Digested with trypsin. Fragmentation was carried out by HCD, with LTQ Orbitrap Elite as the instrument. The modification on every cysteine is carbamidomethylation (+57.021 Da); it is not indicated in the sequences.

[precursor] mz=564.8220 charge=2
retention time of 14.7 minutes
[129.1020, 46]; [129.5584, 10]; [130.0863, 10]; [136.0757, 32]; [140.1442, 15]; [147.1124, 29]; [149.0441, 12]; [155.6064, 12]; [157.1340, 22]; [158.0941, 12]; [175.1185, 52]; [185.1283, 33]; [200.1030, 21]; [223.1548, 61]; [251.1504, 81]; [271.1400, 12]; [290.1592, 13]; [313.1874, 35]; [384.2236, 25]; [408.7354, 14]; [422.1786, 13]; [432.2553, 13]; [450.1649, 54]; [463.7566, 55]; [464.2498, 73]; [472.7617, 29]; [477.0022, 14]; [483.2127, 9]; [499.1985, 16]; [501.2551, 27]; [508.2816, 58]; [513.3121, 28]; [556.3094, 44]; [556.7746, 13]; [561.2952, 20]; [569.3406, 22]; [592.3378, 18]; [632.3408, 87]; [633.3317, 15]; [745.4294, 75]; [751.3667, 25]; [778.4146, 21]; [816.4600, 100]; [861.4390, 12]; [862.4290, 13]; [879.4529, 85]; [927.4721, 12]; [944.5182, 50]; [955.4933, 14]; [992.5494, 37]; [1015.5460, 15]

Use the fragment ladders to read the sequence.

In neutral form, the 2+ precursor at m/z 564.8220 has a mass of 1127.629 Da.

Beginning at water plus a proton (19.018), read the y ions from the C-terminus:
y1 175.1185: +156.1007 = R
y3 432.2553: +257.1368 = a gap that could be E + K, or R + T
y4 561.2952: +129.0399 = E
y5 632.3408: +71.0456 = A
y6 745.4294: +113.0886 = L/I
y7 816.4600: +71.0306 = A
y8 944.5182: +128.0582 = Q
y9 1015.5460: +71.0278 = A
The gap from the last y ion to the whole peptide (MH+) is 113.09, which corresponds to L/I

b fragments, read from the N-terminus, starting with one proton (1.007):
b2 185.1283: +184.1210 = a gap that could be A + L/I
b3 313.1874: +128.0591 = Q
b4 384.2236: +71.0362 = A

Partial sequence: LAQALAE<257.1368>R. L stands for leucine or isoleucine, which have the same mass.

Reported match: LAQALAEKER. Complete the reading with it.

257.1368: KE, 257.138 by calculation
Calculated mass 1127.630 Da; observed 1127.629 Da.

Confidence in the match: 99%
Fragment matches:
y7 816.4600
y5 632.3408
y6 745.4294
y8-NH3++ 464.2498
y9++ 508.2816
y8-H2O++ 463.7566
y1 175.1185
y8 944.5182
p-NH3++ 556.3094
b3 313.1874
b2 185.1283
y8++ 472.7617
b4 384.2236
a2 157.1340
internal AQ 200.1030
y4 561.2952
y9 1015.5460
y7++ 408.7354
y3 432.2553
internal AQA 271.1400
y1-NH3 158.0941